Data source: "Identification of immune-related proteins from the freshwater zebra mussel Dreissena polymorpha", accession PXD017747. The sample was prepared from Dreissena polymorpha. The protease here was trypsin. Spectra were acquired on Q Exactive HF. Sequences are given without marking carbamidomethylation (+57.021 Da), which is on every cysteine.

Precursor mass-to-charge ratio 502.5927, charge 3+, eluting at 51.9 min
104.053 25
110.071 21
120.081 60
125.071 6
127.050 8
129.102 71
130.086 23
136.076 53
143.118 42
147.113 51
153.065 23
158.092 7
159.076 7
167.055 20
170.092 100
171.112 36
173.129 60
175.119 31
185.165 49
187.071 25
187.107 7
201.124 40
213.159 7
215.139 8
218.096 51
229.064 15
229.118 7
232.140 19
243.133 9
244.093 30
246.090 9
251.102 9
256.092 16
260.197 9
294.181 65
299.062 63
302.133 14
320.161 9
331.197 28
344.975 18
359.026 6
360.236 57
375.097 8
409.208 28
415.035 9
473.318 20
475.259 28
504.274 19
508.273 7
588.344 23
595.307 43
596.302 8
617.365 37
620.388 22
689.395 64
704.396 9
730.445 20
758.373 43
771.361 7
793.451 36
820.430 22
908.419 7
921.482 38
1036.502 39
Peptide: LGEGLDTMTLDGRK
Est. probability: 0.99
Molecular formula: C62H108N18O23S
Calculated mass: 1504.7555 Da
Mass error: +0.5 ppm
Intensity explained: 34%
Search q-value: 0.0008
Source protein: Cytosolic fatty-acid binding proteins domain-containing protein (DPMN_011592, A0A9D4N4D6)
Protein's organism: Dreissena polymorpha
Peak assignments: 104.053 [imm M]; 129.102 [y1-18]; 130.086 [y1-17]; 143.118 [a2]; 147.113 [y1]; 171.112 [b2]; 244.093 [internal-GEG]; 360.236 [y3]; 475.259 [y4]; 588.344 [y5]; 595.307 [y11-17^2]; 689.395 [y6]; 820.430 [y7]; 921.482 [y8]; 1036.502 [y9]